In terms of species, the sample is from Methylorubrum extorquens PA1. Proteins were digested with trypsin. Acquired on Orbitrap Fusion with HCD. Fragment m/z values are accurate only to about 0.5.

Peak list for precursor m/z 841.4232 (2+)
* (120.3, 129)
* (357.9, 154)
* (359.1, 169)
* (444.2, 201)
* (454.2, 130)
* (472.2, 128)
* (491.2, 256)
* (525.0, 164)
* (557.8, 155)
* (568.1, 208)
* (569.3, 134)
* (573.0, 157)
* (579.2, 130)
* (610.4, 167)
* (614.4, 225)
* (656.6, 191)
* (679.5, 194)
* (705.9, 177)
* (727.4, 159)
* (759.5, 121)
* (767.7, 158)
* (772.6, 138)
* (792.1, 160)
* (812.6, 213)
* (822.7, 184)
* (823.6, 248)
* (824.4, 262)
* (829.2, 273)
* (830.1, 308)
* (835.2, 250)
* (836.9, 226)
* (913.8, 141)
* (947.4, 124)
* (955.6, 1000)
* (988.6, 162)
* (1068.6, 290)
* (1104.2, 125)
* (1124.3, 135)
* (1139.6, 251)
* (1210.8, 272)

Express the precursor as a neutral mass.
1680.832 Da; that is (m/z − 1.00728) times 2.

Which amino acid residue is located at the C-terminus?
Arginine [R].

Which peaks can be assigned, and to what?
491.2 y5 | 679.5 y7 +TS | 955.6 y9 +LY | 1068.6 y10 +I | 1139.6 y11 +A | 1210.8 y12 +A | 359.1 b4 | 472.2 b5 +L | 614.4 b7 +AA | 727.4 b8 +I | 824.4 y8-18 | 454.2 b5-18 | 444.2 a5

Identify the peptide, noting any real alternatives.
GADDLAAILYTSGTTGR (0.99)

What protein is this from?
Malonyl-CoA synthase (KEC54_04375, A0AAX3WGX5), residues 160 to 176; the same sequence is also encoded elsewhere (other genes: 2).

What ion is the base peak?
The ion observed at m/z 955.6 is y9. It represents the last 9 residues (LYTSGTTGR), charge 1+.

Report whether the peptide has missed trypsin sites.
None.